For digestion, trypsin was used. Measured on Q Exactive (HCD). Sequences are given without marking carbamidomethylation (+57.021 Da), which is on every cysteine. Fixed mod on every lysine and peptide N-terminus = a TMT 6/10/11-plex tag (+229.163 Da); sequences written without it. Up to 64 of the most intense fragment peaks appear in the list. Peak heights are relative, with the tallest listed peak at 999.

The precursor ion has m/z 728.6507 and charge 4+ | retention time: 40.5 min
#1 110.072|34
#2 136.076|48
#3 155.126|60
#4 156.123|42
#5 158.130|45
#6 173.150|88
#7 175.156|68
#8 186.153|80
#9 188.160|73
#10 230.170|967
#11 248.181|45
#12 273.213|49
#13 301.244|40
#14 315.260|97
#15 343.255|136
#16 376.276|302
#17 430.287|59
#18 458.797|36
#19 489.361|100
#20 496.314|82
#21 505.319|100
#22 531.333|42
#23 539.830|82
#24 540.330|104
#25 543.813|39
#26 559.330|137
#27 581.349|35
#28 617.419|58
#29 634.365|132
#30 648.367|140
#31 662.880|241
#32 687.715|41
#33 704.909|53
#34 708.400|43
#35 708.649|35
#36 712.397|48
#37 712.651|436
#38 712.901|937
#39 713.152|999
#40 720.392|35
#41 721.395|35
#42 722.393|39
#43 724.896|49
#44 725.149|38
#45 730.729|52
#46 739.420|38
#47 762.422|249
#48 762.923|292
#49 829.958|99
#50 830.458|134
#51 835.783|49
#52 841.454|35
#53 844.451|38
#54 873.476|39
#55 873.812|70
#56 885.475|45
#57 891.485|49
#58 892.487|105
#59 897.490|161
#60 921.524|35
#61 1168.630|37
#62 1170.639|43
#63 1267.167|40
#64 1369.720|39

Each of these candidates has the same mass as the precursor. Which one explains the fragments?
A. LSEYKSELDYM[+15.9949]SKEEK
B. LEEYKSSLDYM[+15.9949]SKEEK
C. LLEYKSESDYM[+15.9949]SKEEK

The answer is A. b and y ions matched: 13 for A, 9 for B and 8 for C.

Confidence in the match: 99%
Peaks accounted for: 376.276: y1, 505.319: y2, 634.365: y3, 496.314: y4++, 539.830: y5++, 343.255: b1, 430.287: b2, 559.330: b3, 722.393: b4, 540.330: b5++, 648.367: b7++, 704.909: b8++, 762.422: b9++, 1168.630: y13-NH3++, 315.260: a1, 531.333: a3, 712.651: parent-CH4SO++++, 136.076: imm Y, 230.170: cleaved tag, 712.901: parent-CH4SO++++ M+1, 713.152: parent-CH4SO++++ M+2, 762.923: b9++ M+1